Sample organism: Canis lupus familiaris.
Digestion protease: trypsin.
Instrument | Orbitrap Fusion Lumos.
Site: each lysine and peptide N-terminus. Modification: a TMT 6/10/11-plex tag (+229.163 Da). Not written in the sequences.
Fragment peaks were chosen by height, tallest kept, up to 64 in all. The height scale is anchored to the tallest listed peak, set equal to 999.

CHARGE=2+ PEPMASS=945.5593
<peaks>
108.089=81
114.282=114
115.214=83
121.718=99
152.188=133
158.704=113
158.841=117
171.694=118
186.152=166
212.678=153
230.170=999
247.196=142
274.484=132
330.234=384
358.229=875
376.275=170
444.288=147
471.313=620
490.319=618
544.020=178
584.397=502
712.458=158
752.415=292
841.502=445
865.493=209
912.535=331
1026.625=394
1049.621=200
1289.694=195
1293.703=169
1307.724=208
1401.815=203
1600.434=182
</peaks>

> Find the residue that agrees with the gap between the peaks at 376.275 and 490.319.
The residue mass of asparagine (N) is 114.043, which matches the gap of 114.044.

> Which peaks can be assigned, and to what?
- y1, 376.275
- y2, 490.319
- y4, 752.415
- y5, 865.493
- y7, 1049.621
- b1, 358.229
- b2, 471.313
- b3, 584.397
- b4, 712.458
- b5, 841.502
- b6, 912.535
- y9-NH3, 1289.694
- a1, 330.234
- cleaved tag, 230.170

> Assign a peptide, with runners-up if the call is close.
#1 QLIQEALIFDNK 99%

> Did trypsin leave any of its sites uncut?
Missed sites: 0.

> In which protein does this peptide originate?
Actinin alpha 4 (ACTN4, A0A8C0N6D7), residues 712 to 723 (shared; other genes: 1).

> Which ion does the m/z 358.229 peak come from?
m/z: 358.229 | Ion: b1 | Description: the first residue (Q), charge 1+